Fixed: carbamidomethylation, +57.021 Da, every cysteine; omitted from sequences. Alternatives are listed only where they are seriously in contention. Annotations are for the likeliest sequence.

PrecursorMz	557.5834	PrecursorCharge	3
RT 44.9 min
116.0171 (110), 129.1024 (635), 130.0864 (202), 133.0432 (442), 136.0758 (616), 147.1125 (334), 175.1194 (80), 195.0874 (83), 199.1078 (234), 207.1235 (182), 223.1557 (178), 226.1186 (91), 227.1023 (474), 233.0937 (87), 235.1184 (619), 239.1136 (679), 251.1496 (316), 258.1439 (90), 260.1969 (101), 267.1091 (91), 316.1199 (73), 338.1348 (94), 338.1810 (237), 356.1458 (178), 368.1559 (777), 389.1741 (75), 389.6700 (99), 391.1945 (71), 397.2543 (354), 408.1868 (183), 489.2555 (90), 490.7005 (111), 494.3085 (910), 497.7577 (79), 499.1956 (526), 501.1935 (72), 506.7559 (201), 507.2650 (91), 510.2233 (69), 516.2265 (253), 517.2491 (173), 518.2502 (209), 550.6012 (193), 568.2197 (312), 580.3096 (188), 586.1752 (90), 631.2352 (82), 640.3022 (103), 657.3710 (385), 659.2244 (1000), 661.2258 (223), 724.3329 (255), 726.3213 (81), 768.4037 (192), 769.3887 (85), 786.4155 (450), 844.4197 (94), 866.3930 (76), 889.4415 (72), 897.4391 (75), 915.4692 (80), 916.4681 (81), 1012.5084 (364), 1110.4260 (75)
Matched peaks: [(129.1024, "y1-H2O"), (130.0864, "y1-NH3"), (133.0432, "Imm-C(cam)"), (136.0758, "Imm-Y"), (147.1125, "y1"), (199.1078, "PE-CO internal"), (207.1235, "PH-CO internal"), (223.1557, "HL-CO internal"), (227.1023, "PE internal"), (235.1184, "PH internal"), (239.1136, "b2"), (251.1496, "HL internal"), (260.1969, "y2"), (267.1091, "HE internal"), (338.1348, "PEE-H2O internal"), (356.1458, "PEE internal"), (368.1559, "b3"), (397.2543, "y3"), (494.3085, "y4"), (497.7577, "y8-H2O++"), (499.1956, "b4"), (506.7559, "y8++"), (631.2352, "a5"), (657.3710, "y5"), (659.2244, "b5"), (768.4037, "y6-H2O"), (769.3887, "y6-NH3"), (786.4155, "y6"), (897.4391, "y7-H2O"), (1012.5084, "y8")]
Top hit: THEMCPEEYPHLK
Match confidence: near certain, 99%
Modifications: only the fixed ones
Chemical formula: C72H107N19O23S2
Theoretical neutral mass: 1669.7229 Da
Source protein: Nck-associated protein 1-like (NCKAP1L, P55160)
Taxon: Homo sapiens
Neutral mass: 1669.728 Da

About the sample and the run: The sample originates from Homo sapiens. Recorded for this sample: material: peripheral blood mononuclear cell nuclear extract; treatment: none (nuclear proteome); extract: nuclear extract, FASP digest; method: label-free, SAX fractionation; fraction: SAX pH 5. Fragmentation used: HCD.